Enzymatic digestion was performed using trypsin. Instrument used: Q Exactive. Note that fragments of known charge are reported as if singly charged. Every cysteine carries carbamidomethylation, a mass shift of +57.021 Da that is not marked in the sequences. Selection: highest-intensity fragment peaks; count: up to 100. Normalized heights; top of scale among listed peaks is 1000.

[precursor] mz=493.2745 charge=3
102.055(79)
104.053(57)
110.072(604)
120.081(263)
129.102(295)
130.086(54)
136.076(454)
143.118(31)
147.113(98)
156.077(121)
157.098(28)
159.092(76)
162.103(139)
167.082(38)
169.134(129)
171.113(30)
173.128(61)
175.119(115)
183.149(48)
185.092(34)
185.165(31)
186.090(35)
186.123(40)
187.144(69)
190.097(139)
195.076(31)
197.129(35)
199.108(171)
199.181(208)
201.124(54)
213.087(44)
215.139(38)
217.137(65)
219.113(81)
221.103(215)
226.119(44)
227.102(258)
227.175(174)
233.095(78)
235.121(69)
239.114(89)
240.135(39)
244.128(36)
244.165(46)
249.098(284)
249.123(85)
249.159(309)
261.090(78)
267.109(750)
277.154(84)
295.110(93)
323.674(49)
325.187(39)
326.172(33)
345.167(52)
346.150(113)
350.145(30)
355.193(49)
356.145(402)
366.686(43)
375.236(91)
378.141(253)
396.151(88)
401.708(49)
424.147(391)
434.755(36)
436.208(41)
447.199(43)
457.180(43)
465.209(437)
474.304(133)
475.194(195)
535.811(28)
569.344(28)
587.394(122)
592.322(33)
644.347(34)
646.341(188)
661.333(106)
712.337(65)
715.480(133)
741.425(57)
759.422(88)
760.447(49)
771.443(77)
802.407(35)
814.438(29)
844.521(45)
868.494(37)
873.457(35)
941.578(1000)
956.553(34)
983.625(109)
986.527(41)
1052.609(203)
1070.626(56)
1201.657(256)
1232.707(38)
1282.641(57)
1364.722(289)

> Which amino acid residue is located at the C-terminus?
Arginine, written R.

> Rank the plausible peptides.
  IYMEPEKLVISR (0.99)

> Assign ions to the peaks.
102.055 is imm(E), 104.053 is imm(M), 136.076 is imm(Y), 175.119 is y1, 249.159 is a2, 277.154 is b2, 356.145 is int(EPE), 375.236 is y3, 474.304 is y4, 535.811 is y9^2+, 587.394 is y5, 592.322 is y10-H2O^2+, 715.480 is y6, 844.521 is y7, 941.578 is y8, 1052.609 is y9-H2O, 1070.626 is y9, 1201.657 is y10, 1364.722 is y11